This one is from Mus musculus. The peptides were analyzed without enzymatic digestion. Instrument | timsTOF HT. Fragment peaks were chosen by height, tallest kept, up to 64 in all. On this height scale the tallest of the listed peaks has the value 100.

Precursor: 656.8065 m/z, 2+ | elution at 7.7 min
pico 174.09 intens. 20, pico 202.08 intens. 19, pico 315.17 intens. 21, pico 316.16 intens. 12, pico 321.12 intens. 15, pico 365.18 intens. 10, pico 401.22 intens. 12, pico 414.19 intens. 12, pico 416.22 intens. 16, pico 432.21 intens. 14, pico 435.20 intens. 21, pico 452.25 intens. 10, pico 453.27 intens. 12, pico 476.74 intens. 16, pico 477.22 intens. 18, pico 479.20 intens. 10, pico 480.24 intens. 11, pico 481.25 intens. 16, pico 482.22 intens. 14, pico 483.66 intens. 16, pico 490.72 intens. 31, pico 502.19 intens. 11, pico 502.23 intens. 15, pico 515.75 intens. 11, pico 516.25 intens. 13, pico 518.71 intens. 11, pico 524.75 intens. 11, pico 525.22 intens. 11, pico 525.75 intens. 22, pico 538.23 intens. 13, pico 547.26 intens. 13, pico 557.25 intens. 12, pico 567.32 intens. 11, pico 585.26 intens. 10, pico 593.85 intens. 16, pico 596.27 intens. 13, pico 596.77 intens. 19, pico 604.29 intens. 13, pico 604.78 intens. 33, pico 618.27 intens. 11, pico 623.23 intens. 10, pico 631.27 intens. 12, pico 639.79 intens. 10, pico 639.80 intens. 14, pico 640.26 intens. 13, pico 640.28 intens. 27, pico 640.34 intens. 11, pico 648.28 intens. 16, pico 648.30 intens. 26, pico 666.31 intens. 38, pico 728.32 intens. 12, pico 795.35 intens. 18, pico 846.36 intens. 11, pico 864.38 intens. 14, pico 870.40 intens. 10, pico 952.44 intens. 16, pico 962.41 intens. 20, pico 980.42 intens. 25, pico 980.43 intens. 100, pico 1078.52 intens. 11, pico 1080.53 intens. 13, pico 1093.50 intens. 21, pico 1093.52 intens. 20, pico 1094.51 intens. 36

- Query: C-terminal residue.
  S (serine).

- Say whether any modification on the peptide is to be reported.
  The answer is no.

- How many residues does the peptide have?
  A total of 12 residues.

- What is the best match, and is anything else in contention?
  TKSYGEEGQLNS
Est. probability: 99%

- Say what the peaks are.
  y2-H2O (202.08); y3-H2O (315.17); a4 (452.25); b4 (480.24); b9^2 (490.72); b10^2 (547.26); b11^2 (604.29); precursor-NH3^2 (648.28); b6-H2O (648.30); b6 (666.31); b7 (795.35); a9 (952.44); b9-H2O (962.41); b9 (980.43); b10 (1093.52)

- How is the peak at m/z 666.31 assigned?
  m/z 666.31 = b6; the first 6 residues (TKSYGE), charge 1+.

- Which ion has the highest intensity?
  m/z 980.43 is assigned as b9, that is, the first 9 residues (TKSYGEEGQ), charge 1+.

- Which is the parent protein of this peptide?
  Svs2 protein (Semg1, Q3B802), residues 218 to 229 (shared; other genes: 1).

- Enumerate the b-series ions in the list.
  b4, b6, b7, b9, b10 and b11.